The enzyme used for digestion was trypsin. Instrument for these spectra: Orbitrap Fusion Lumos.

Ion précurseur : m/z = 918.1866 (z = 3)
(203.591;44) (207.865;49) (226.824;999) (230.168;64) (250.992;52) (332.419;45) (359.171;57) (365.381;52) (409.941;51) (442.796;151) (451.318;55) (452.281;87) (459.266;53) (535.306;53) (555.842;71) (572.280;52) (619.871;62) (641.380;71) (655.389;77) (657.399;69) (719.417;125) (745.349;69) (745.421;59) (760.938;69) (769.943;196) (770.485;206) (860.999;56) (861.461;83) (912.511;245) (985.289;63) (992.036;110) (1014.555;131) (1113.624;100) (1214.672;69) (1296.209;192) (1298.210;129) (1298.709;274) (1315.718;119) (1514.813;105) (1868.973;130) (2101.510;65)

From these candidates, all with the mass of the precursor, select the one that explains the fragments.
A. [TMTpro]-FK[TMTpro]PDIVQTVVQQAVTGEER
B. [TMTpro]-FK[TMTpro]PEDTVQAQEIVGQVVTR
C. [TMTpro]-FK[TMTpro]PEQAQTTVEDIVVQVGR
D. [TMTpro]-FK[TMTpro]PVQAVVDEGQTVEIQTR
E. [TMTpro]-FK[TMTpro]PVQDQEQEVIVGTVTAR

Best fit: C
b and y ions with a match: 3 for A, 4 for B, 17 for C, 4 for D and 3 for E.

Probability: 0.99
Ions assigned: 442.796 [b2^2], 452.281 [b1], 459.266 [y4], 555.842 [b4^2], 619.871 [b5^2], 655.389 [b6^2], 657.399 [y6], 719.417 [b7^2], 760.938 [b8-H2O^2], 769.943 [b8^2], 770.485 [y7], 860.999 [b10-H2O^2], 912.511 [parent-NH3^3], 992.036 [b12^2], 1014.555 [y9], 1113.624 [y10], 1214.672 [y11], 1315.718 [y12], 1514.813 [y14], 1868.973 [y17]